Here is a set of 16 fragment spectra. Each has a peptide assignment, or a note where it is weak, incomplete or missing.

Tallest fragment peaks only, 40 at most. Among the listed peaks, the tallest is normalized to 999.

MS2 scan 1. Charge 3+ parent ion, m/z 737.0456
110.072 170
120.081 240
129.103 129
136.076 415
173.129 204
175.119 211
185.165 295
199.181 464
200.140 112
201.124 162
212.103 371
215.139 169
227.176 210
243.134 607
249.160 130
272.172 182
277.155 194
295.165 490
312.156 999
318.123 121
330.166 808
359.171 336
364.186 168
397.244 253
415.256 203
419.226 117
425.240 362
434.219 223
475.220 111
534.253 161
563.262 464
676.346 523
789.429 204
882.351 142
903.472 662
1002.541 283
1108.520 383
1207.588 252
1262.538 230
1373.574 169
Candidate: ILQC(cam)LNHDNVVNLIEVC(cam)R
Confidence: almost certain
Mods: carbamidomethylation on C4 and carbamidomethylation on C17
Theoretical neutral mass: 2208.1143 Da
Peak labels:
y1+ 175.12
y3+ 434.22
y4+ 563.26
y5+ 676.35
y6+ 789.43
y7+ 903.47
y8+ 1002.54
b2+ 227.18
b9+ 1108.52
b10+ 1207.59
y2-NH3+ 318.12
y5-NH3++ 330.17
a2+ 199.18
internal IE-CO 215.14
internal IE 243.13
imm. H 110.07

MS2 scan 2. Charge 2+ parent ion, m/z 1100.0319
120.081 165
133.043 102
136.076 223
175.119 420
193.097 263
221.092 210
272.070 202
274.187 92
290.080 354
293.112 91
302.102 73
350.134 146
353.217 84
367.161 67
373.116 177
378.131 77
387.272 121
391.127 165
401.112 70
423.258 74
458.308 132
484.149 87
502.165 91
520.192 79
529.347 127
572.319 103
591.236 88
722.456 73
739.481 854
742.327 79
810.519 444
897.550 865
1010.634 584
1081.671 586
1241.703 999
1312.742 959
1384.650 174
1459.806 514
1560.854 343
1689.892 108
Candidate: GYEC(cam)ETFAC(cam)ALSAPIAALVR
Confidence: almost certain
Mods: carbamidomethylation on C4 and carbamidomethylation on C9
Theoretical neutral mass: 2198.0500 Da
Peak labels:
y1+ 175.12
y2+ 274.19
y3+ 387.27
y4+ 458.31
y5+ 529.35
y7+ 739.48
y8+ 810.52
y9+ 897.55
y10+ 1010.63
y11+ 1081.67
y12+ 1241.70
y13+ 1312.74
y14+ 1459.81
y15+ 1560.85
y16+ 1689.89
b2+ 221.09
b3+ 350.13
y7-NH3+ 722.46
a2+ 193.10
internal EC(cam)-H2O 272.07
internal EC(cam) 290.08
internal YE 293.11
internal APIA 353.22
internal C(cam)ET-H2O 373.12
internal C(cam)ET 391.13
imm. F 120.08
imm. C(cam) 133.04
imm. Y 136.08

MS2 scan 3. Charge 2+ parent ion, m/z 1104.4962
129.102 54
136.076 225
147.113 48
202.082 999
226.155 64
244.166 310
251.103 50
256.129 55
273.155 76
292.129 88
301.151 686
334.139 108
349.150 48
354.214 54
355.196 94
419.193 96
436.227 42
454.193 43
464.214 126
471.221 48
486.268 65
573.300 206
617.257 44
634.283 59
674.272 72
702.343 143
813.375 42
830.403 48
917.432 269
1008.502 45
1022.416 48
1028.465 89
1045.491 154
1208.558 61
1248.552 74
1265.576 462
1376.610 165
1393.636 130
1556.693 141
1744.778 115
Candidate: SNVYSTYQGYQSQESNQPK
Confidence: almost certain
Mods: none
Theoretical neutral mass: 2206.9767 Da
Peak labels:
y1+ 147.11
y2+ 244.17
y4+ 486.27
y5+ 573.30
y6+ 702.34
y7+ 830.40
y8+ 917.43
y9+ 1045.49
y10+ 1208.56
y11+ 1265.58
y12+ 1393.64
y13+ 1556.69
y15+ 1744.78
b2+ 202.08
b3+ 301.15
b4+ 464.21
y1-H2O+ 129.10
y2-H2O+ 226.16
y3-H2O+ 354.21
y3-NH3+ 355.20
y7-NH3+ 813.38
y9-NH3+ 1028.47
y11-NH3+ 1248.55
y12-NH3+ 1376.61
b6-H2O+ 634.28
a3+ 273.16
internal YS 251.10
internal YQ 292.13
internal YQG 349.15
imm. Y 136.08

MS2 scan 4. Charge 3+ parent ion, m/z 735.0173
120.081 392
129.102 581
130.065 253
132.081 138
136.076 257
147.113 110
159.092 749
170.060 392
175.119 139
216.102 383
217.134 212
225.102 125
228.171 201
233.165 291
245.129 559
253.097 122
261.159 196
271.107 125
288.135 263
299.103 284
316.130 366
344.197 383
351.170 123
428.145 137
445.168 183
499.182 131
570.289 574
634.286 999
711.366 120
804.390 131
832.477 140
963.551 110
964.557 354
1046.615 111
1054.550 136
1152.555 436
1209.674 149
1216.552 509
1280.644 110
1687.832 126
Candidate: WEEAPFVKPEADGLPGEM(ox)GK
Confidence: highly likely
Mods: oxidation on M18
Theoretical neutral mass: 2202.0303 Da
Peak labels:
y1+ 147.11
y3+ 351.17
y6+ 634.29
y8+ 804.39
y12+ 1216.55
y16+ 1687.83
b2+ 316.13
b3+ 445.17
y1-H2O+ 129.10
y6-CH4SO+ 570.29
y12-CH4SO+ 1152.56
y13-CH4SO+ 1280.64
a2+ 288.14
internal PFV 344.20
imm. F 120.08
imm. W 159.09

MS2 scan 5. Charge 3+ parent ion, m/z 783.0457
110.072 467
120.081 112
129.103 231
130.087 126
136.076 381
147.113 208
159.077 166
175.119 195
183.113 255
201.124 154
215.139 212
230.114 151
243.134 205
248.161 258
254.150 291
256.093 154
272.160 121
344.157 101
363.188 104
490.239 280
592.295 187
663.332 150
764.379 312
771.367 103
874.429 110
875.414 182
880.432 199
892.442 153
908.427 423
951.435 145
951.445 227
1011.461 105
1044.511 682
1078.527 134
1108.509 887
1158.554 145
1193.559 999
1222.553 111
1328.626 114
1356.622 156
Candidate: IEYHVEHAVDYVQTATQDTK
Confidence: almost certain
Mods: none
Theoretical neutral mass: 2346.1128 Da
Peak labels:
y1+ 147.11
y2+ 248.16
y3+ 363.19
y5+ 592.30
y6+ 663.33
y7+ 764.38
y8+ 892.44
b2+ 243.13
b6+ 771.37
b7+ 908.43
b8++ 490.24
b9+ 1078.53
b10+ 1193.56
b11+ 1356.62
y1-H2O+ 129.10
y1-NH3+ 130.09
y8-H2O+ 874.43
y8-NH3+ 875.41
y19-H2O++ 1108.51
a2+ 215.14
a7+ 880.43
a11+ 1328.63
internal QT 230.11
imm. H 110.07
imm. Y 136.08

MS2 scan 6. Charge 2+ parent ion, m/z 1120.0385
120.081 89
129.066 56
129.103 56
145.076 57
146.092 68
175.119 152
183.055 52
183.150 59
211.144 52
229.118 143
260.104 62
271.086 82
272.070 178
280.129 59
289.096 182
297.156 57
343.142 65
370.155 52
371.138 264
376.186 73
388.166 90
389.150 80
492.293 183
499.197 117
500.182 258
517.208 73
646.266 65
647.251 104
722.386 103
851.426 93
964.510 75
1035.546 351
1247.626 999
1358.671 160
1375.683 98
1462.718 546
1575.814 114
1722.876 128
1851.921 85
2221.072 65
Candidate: QC(cam)VEFLSQPDALETEGIFR
Confidence: almost certain
Mods: carbamidomethylation on C2
Theoretical neutral mass: 2238.0627 Da
Peak labels:
y1+ 175.12
y4+ 492.29
y6+ 722.39
y7+ 851.43
y8+ 964.51
y9+ 1035.55
y11+ 1247.63
y12+ 1375.68
y13+ 1462.72
y14+ 1575.81
y15+ 1722.88
y16+ 1851.92
b2+ 289.10
b3+ 388.17
b4+ 517.21
y12-NH3+ 1358.67
b2-H2O+ 271.09
b2-NH3+ 272.07
b3-H2O+ 370.16
b3-NH3+ 371.14
b4-H2O+ 499.20
b4-NH3+ 500.18
b5-H2O+ 646.27
b5-NH3+ 647.25
internal VE 229.12
internal C(cam)V 260.10
internal VEF 376.19
internal C(cam)VE 389.15
imm. F 120.08

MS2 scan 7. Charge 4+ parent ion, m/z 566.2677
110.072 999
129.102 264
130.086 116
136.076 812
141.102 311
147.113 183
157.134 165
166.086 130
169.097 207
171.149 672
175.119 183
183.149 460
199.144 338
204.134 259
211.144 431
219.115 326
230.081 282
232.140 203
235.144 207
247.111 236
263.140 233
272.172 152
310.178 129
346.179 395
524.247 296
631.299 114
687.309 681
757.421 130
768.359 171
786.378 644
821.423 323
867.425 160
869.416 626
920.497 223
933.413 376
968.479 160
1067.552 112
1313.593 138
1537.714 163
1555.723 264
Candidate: SDNSALHHHTAAALEHYTSIS
Confidence: about even
Other candidates: YTSPDGTPVELSYVADAEGYK (less likely)
Another sequence also explains some of the peaks.
Peak labels for the first candidate:
y14+ 1537.71
b13+ 1313.59
b15+ 1555.72
imm. H 110.07
imm. Y 136.08

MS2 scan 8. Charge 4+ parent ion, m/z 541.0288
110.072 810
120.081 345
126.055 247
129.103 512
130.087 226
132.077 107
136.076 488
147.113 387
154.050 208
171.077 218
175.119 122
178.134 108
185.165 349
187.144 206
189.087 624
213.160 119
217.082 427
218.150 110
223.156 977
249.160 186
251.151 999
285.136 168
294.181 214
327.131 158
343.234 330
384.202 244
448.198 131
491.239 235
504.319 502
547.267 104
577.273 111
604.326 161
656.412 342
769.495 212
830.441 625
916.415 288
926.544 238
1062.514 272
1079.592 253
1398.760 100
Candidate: SEVFHYPTAGDSTLGQKPVK
Confidence: highly likely
Mods: none
Theoretical neutral mass: 2160.0851 Da
Peak labels:
y1+ 147.11
y3+ 343.23
y6+ 656.41
y7+ 769.50
y14+ 1398.76
b2+ 217.08
y1-H2O+ 129.10
y1-NH3+ 130.09
a2+ 189.09
internal VFH 384.20
internal FHY 448.20
internal VFHY 547.27
imm. H 110.07
imm. F 120.08
imm. Y 136.08

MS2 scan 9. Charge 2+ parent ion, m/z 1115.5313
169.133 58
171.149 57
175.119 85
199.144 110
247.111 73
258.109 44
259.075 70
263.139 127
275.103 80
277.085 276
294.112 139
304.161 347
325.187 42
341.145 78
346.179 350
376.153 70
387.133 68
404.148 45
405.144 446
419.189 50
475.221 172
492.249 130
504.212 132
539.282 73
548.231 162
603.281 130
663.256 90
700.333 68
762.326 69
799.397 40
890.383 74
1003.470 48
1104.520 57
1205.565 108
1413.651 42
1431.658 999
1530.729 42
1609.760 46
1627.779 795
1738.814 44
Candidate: VVM(ox)EQPVPETTLQVDEDER
Confidence: almost certain
Mods: oxidation on M3
Theoretical neutral mass: 2229.0471 Da
Peak labels:
y1+ 175.12
y2+ 304.16
y3+ 419.19
y4+ 548.23
y5+ 663.26
y6+ 762.33
y7+ 890.38
y8+ 1003.47
y9+ 1104.52
y10+ 1205.57
y12+ 1431.66
y13+ 1530.73
y14+ 1627.78
b2+ 199.14
b3+ 346.18
b4+ 475.22
b5+ 603.28
b6+ 700.33
b7+ 799.40
y12-H2O+ 1413.65
y14-H2O+ 1609.76
y15-NH3+ 1738.81
b5-CH4SO+ 539.28
a2+ 171.15
internal VM(ox) 247.11
internal EQ 258.11
internal M(ox)E-H2O 259.08
internal M(ox)E 277.09
internal QPV 325.19
internal VM(ox)E 376.15
internal M(ox)EQ-H2O 387.13
internal M(ox)EQ 405.14
internal VM(ox)EQ 504.21

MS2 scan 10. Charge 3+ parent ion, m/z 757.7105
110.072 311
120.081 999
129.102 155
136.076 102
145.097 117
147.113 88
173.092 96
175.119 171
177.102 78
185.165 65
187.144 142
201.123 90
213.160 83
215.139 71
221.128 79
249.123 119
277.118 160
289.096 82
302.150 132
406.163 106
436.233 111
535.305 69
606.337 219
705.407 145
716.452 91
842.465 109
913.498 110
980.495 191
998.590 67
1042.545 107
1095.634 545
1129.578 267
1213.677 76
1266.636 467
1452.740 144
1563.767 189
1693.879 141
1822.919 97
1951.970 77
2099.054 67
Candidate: ATFEELQSVHSEAHVAVFGGR
Confidence: almost certain
Mods: none
Theoretical neutral mass: 2270.1080 Da
Peak labels:
y1+ 175.12
y4+ 436.23
y5+ 535.31
y6+ 606.34
y7+ 705.41
y8+ 842.47
y9+ 913.50
y10+ 1042.55
y11+ 1129.58
y12+ 1266.64
y14+ 1452.74
y16+ 1693.88
y17+ 1822.92
y18+ 1951.97
y19+ 2099.05
b2+ 173.09
y15-NH3+ 1563.77
b3-H2O+ 302.15
a2+ 145.10
internal TF-CO 221.13
internal TF 249.12
internal FE 277.12
internal FEE 406.16
imm. H 110.07
imm. F 120.08

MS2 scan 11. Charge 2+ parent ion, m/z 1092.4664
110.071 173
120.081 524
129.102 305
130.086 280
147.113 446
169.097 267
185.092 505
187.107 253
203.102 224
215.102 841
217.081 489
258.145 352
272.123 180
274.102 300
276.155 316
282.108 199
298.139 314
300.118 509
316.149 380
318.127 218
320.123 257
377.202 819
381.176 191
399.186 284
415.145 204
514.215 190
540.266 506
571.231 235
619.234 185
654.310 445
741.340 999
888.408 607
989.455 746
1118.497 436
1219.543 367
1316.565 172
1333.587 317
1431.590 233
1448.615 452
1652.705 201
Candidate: VDTTDGFDNTETFSNYTEK
Confidence: almost certain
Mods: none
Theoretical neutral mass: 2182.9179 Da
Peak labels:
y1+ 147.11
y2+ 276.16
y3+ 377.20
y4+ 540.27
y5+ 654.31
y6+ 741.34
y7+ 888.41
y8+ 989.46
y9+ 1118.50
y10+ 1219.54
y11+ 1333.59
y12+ 1448.62
y14+ 1652.71
b2+ 215.10
b3+ 316.15
y1-H2O+ 129.10
y1-NH3+ 130.09
y2-H2O+ 258.15
y11-NH3+ 1316.57
y12-NH3+ 1431.59
b3-H2O+ 298.14
b4-H2O+ 399.19
b5-H2O+ 514.22
b6-H2O+ 571.23
a2+ 187.11
internal TT-H2O 185.09
internal TT 203.10
internal DT 217.08
internal TDG 274.10
internal DTT-H2O 300.12
internal DTT 318.13
internal DGF 320.12
imm. F 120.08

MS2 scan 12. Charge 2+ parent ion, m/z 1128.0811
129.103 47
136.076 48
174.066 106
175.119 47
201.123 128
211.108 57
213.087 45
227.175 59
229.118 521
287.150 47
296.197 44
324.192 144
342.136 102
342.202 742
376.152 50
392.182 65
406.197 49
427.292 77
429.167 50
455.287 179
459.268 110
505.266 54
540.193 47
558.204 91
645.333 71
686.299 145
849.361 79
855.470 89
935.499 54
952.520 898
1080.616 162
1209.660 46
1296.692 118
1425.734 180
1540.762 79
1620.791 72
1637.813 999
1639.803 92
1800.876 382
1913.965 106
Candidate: EVIIYPDESEKPPLGEGLNR
Confidence: almost certain
Mods: none
Theoretical neutral mass: 2254.1481 Da
Peak labels:
y1+ 175.12
y4+ 459.27
y6+ 645.33
y8+ 855.47
y9+ 952.52
y10+ 1080.62
y11+ 1209.66
y12+ 1296.69
y13+ 1425.73
y14+ 1540.76
y15+ 1637.81
y16+ 1800.88
y17+ 1913.97
b2+ 229.12
b3+ 342.20
b4+ 455.29
y9-NH3+ 935.50
y15-NH3+ 1620.79
b2-H2O+ 211.11
b3-H2O+ 324.19
a2+ 201.12
a4+ 427.29
internal PD 213.09
internal II 227.18
internal YPD 376.15
internal PDESE 558.20
internal PDESEK 686.30
imm. Y 136.08

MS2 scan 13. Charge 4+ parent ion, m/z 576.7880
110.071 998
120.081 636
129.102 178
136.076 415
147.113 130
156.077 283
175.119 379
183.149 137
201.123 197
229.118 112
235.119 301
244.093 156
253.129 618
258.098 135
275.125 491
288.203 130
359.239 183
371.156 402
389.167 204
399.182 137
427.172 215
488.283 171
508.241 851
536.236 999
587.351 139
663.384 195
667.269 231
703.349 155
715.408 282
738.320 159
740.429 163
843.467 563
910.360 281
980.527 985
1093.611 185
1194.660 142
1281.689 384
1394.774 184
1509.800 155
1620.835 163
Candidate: HHNFMQDLSTLHQQVEAIR
Confidence: almost certain
Mods: none
Theoretical neutral mass: 2303.1229 Da
Peak labels:
y1+ 175.12
y2+ 288.20
y3+ 359.24
y4+ 488.28
y5+ 587.35
y6+ 715.41
y7+ 843.47
y8+ 980.53
y9+ 1093.61
y10+ 1194.66
y11+ 1281.69
y12+ 1394.77
y13+ 1509.80
b2+ 275.13
b3+ 389.17
b4+ 536.24
b7+ 910.36
y14-NH3+ 1620.84
b3-H2O+ 371.16
a4+ 508.24
internal LS 201.12
internal DL 229.12
internal QD 244.09
imm. H 110.07
imm. F 120.08

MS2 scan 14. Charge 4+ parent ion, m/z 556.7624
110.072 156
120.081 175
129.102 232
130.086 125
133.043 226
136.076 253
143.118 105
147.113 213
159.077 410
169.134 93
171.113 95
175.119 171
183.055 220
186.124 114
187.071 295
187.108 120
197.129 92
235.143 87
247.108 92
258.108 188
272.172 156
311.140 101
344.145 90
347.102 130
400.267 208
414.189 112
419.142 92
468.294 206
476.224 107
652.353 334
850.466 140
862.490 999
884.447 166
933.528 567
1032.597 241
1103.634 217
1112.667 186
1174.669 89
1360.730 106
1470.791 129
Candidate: DASTDDVC(cam)ADAAVAPLHDKPR
Confidence: almost certain
Mods: carbamidomethylation on C8
Theoretical neutral mass: 2223.0226 Da
Peak labels:
y1+ 175.12
y2+ 272.17
y3+ 400.27
y5+ 652.35
y7+ 862.49
y8+ 933.53
y9+ 1032.60
y10+ 1103.63
y11+ 1174.67
y13+ 1360.73
b2+ 187.07
a2+ 159.08
internal AV-CO 143.12
internal AV 171.11
internal ADA 258.11
internal C(cam)AD 347.10
internal STDD 419.14
imm. H 110.07
imm. C(cam) 133.04

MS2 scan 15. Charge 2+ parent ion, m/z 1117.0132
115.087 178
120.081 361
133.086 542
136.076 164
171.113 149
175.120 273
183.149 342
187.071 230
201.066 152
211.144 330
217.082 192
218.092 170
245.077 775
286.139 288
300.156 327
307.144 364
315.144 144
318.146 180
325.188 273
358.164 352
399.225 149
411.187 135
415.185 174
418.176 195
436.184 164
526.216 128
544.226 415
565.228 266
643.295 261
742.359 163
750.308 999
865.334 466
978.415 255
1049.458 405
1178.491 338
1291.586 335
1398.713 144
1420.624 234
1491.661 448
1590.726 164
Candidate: DELGEVVAELEALDGQEEC(cam)K
Confidence: almost certain
Mods: carbamidomethylation on C19
Theoretical neutral mass: 2232.0104 Da
Peak labels:
y2+ 307.14
y3+ 436.18
y4+ 565.23
y6+ 750.31
y7+ 865.33
y8+ 978.42
y9+ 1049.46
y10+ 1178.49
y11+ 1291.59
y12+ 1420.62
y13+ 1491.66
y14+ 1590.73
b2+ 245.08
b3+ 358.16
b4+ 415.19
b5+ 544.23
b6+ 643.30
b7+ 742.36
y3-H2O+ 418.18
b5-H2O+ 526.22
a2+ 217.08
internal LG 171.11
internal GE 187.07
internal GEV 286.14
internal ELG 300.16
internal LGEV 399.23

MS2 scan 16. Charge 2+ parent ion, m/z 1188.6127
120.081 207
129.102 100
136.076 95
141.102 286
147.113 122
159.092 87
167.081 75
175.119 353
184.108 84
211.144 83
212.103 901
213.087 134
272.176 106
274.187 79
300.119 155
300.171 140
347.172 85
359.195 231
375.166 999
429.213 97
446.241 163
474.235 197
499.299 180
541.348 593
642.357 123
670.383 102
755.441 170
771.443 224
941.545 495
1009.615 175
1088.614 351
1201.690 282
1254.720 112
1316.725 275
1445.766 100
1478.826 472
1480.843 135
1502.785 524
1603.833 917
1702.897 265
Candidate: LWPNYVTGEDLFGLTEPAVVR
Confidence: almost certain
Mods: none
Theoretical neutral mass: 2375.2161 Da
Peak labels:
y1+ 175.12
y2+ 274.19
y5+ 541.35
y6+ 670.38
y7+ 771.44
y9+ 941.55
y10+ 1088.61
y11+ 1201.69
y12+ 1316.73
y13+ 1445.77
y14+ 1502.79
y15+ 1603.83
y16+ 1702.90
b2+ 300.17
a2+ 272.18
internal PN-CO 184.11
internal PN 212.10
internal PNY 375.17
internal PNYV 474.24
imm. F 120.08
imm. Y 136.08
imm. W 159.09

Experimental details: The study covers Spodoptera frugiperda and Trichoplusia ni. Protein cleavage by trypsin. The software merged each recognised isotope cluster into one peak at charge 1.